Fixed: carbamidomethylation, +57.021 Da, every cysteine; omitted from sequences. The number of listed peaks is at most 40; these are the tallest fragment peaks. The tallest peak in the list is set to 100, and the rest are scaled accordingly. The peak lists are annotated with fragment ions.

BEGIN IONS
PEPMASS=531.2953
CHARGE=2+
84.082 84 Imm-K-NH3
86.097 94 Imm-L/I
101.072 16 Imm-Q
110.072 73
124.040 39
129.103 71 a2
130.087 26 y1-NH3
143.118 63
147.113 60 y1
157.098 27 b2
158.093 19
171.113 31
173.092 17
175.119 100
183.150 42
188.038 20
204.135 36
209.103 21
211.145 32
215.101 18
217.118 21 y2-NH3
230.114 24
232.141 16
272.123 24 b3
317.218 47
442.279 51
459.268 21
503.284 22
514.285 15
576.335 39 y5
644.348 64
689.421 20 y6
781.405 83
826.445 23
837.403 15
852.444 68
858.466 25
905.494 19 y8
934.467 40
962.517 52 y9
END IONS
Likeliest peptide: VGDTITQLSK
Est. probability: 0.99
Molecular formula: C45H80N12O17; Matched intensity: 35%; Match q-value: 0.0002; Protein match: Elongation factor 4 (lepA, A0ABY3Z7Y4); Protein positions: 288-297; Protein's organism: Streptomyces rimosus; Precursor neutral mass: 1060.576 Da; Stretches of unproven order: T6-S9

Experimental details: The sample is from Streptomyces rimosus subsp. rimosus. Enzymatic digestion was performed using trypsin. Mass spectrometer: Q Exactive HF. Where isotope peaks gave a fragment's charge, it was converted to its singly charged m/z.